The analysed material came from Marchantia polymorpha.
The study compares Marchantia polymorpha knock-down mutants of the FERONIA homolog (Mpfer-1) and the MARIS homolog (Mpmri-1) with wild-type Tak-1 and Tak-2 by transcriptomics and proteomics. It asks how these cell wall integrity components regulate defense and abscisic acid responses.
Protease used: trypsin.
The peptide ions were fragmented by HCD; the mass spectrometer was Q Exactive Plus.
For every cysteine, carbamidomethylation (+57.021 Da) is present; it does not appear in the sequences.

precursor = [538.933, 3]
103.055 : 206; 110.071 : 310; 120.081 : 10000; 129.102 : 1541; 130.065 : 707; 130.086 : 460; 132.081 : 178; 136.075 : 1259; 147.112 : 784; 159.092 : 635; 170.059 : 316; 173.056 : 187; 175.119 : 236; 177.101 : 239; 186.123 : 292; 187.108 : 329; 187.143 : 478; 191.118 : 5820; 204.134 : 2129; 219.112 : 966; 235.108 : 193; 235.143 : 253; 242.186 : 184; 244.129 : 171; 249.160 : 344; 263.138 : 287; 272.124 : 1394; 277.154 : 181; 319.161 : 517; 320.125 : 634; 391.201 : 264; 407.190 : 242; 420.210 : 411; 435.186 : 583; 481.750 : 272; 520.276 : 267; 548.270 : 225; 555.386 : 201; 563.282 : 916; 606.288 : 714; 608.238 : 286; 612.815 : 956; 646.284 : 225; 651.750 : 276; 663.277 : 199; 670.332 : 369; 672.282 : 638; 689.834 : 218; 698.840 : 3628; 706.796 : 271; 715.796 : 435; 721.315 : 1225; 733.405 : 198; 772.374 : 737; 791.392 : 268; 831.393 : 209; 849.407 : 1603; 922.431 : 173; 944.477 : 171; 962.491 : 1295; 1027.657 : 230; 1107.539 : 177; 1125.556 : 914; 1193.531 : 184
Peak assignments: 120.081 imm F, 129.102 y1-H2O, 130.086 y1-NH3, 136.075 imm Y, 147.112 y1, 159.092 imm W, 173.056 int(GD), 186.123 y2-H2O, 187.108 y2-NH3, 191.118 a2, 204.134 y2, 219.112 b2, 235.143 int(VY-CO), 242.186 int(LK), 244.129 int(KD), 249.160 int(YL-CO), 263.138 int(VY), 272.124 int(GDV), 277.154 int(YL), 319.161 y3, 320.125 int(FGD), 420.210 y4, 435.186 int(GDVY), 481.750 y8 2+, 520.276 int(YLKD), 563.282 y9 2+, 606.288 y5, 612.815 y10 2+, 670.332 y11 2+, 689.834 y12-H2O 2+, 698.840 y12 2+, 721.315 y6, 772.374 y13 2+, 831.393 y7-H2O, 849.407 y7, 944.477 y8-H2O, 962.491 y8, 1107.539 y9-H2O, 1125.556 y9
Match: AFGDVYLKDWTDGK, probability 0.99
Chemical formula: C75H107N17O23
Theoretical neutral mass: 1613.7726 Da
Cleavages seen: 13 of 13
Order taken from the database: none